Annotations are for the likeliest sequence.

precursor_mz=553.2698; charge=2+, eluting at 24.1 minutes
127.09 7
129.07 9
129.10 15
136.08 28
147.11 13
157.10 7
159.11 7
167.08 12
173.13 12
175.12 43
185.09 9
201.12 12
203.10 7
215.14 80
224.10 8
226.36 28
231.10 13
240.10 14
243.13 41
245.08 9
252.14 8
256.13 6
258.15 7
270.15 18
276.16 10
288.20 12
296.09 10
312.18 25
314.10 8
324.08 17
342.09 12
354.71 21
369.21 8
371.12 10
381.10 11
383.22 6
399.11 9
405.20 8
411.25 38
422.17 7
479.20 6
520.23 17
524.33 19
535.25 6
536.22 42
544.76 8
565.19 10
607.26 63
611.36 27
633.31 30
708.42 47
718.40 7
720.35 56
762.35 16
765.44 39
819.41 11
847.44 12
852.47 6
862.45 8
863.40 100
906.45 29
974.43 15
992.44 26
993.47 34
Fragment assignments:
m/z 147.11: y1
m/z 276.16: y2
m/z 405.20: y3
m/z 520.23: y4
m/z 633.31: y5
m/z 762.35: y6
m/z 863.40: y7
m/z 992.44: y8
m/z 243.13: b2
m/z 129.10: y1-H2O
m/z 258.15: y2-H2O
m/z 974.43: y8-H2O
m/z 215.14: a2
Possible sequences:
1. LETELDEEK | 99%
Modified residues: none
Calculated mass: 1104.5186 Da
Intensity explained: 30%
Backbone bonds with an ion: 8 of 8
Organism: Homo sapiens
Order taken from the database: none
Likely also present: ISSVLAGGSC(+57.02)R/2 at m/z 553.79, with y1 175.12, b2 201.12, y5 536.22, y6 607.26, y7 720.35, y8 819.41, y9 906.45

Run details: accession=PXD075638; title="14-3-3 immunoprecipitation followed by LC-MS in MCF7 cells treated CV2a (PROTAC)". Sample organism: Homo sapiens. Experimental condition: strain: MCF7; material: cells; extract: pan-14-3-3 immunoprecipitation. The proteins were cleaved with trypsin. MS/MS on Orbitrap Exploris 480, fragmentation by HCD.